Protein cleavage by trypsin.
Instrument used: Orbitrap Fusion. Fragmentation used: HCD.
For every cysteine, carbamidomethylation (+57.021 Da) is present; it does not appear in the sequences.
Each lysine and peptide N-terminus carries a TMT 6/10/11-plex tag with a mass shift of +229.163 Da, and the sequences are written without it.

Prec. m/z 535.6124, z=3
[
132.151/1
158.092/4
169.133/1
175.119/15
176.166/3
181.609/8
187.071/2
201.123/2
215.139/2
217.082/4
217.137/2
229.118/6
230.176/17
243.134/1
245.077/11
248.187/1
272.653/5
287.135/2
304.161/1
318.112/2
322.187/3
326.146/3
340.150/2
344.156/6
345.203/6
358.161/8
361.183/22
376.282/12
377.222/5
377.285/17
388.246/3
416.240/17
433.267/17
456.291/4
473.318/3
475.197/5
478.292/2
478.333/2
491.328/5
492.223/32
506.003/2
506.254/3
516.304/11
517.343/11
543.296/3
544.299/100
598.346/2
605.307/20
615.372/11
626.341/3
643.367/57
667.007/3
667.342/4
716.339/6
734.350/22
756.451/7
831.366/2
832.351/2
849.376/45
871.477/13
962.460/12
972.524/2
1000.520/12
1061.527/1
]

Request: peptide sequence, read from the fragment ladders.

The precursor is at m/z 535.6124, its charge is 3+, and its neutral mass is 1603.815 Da.

y ladder, starting at 19.018 for water plus a proton, read from the C-terminus:
y1 175.119: +156.101 = R
y2 304.161: +129.042 = E
y3 361.183: +57.022 = G
y4 492.223: +131.040 = M
y5 605.307: +113.084 = L/I
y6 734.350: +129.043 = E
y7 849.376: +115.026 = D
y8 962.460: +113.084 = L/I
y9 1061.527: +99.067 = V
From the last y ion to the intact peptide (MH+): 543.30 = a gap consistent with Q + W, after taking off the terminal +229.16

From the N-terminus, the b series, with one proton (1.007) as its origin:
b? 544.299: +543.292 = a gap consistent with Q + W, after taking off the terminal +229.16
b? 643.367: +99.068 = V
b? 756.451: +113.084 = L/I
b? 871.477: +115.026 = D
b? 1000.520: +129.043 = E

These steps get as far as [543.292 Da]VLDELMGER, leaving the gaps open. L = Leu or Ile.

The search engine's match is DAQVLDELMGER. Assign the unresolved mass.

543.292: (tmt)-DAQ, 543.286 by calculation
Its calculated mass is 1603.808 Da, and the precursor gives 1603.815.

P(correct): 99%
Peak assignments: y1 175.119, y2 304.161, y3 361.183, y4 492.223, y5 605.307, y6 734.350, y7 849.376, y8 962.460, y9 1061.527, b3 544.299, b4 643.367, b5 756.451, b6 871.477, b7 1000.520, y1-17 158.092, y2-17 287.135, y3-17 344.156, y4-17 475.197, y6-18 716.339, y7-18 831.366, y7-17 832.351, b4-17 626.341, a7 972.524, int. GE 187.071, int. LD-28 201.123, int. EL-28 215.139, int. DE-28 217.082, int. LD 229.118, int. EL 243.134, int. DE 245.077, int. MGE 318.112, int. LDE-18 340.150, int. LDE 358.161